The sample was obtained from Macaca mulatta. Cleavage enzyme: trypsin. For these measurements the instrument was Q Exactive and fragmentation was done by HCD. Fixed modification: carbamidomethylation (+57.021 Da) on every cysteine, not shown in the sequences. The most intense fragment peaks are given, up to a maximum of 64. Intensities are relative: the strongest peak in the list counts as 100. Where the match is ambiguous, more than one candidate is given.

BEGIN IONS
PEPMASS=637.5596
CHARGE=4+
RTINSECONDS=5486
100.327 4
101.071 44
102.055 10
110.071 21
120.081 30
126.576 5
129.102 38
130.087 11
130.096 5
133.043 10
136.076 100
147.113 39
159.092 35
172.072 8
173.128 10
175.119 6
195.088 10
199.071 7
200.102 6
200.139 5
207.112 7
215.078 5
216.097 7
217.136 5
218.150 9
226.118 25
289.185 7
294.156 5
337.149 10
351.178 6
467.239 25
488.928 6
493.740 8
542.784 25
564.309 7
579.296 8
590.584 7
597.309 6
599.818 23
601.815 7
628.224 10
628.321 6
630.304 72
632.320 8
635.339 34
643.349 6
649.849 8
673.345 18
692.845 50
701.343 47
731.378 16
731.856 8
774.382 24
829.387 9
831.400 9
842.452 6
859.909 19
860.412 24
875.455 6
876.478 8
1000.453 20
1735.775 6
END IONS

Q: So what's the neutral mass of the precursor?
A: 2546.209 Da, the result of (m/z minus 1.00728) times 4.

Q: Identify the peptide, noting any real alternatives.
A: RYFYAQGNYDAAERGPGGVWAAK
Assignment confidence: 99%
Runners-up: none close

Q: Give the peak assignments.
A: imm. Q = 101.071 | imm. E = 102.055 | imm. F = 120.081 | y1-H2O = 129.102 | y1-NH3 = 130.087 | imm. Y = 136.076 | y1 = 147.113 | imm. W = 159.092 | internal GN = 172.072 | internal AQ = 200.102 | y2-H2O = 200.139 | y2 = 218.150 | y3 = 289.185 | b5^2 = 351.178 | b3 = 467.239 | y11^2 = 564.309 | y12^2 = 599.818 | b4 = 630.304 | y13^2 = 635.339 | a5 = 673.345 | y14^2 = 692.845 | b5 = 701.343 | y15^2 = 774.382 | b6 = 829.387 | y16^2 = 831.400 | y9 = 842.452 | y17^2 = 859.909 | y17^2 isotope = 860.412 | b8 = 1000.453

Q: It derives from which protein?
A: Serum amyloid A protein (SAA4, F6V9Q5), residues 52 to 74.

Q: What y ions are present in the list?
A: y1, y2, y3, y9, y11, y12, y13, y14, y15, y16 and y17.

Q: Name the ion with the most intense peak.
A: The peak at m/z 136.076 comes from imm. Y, that is, the immonium ion of tyrosine.

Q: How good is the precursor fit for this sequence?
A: The m/z calculates to 637.5596, so the error is +0.1 ppm.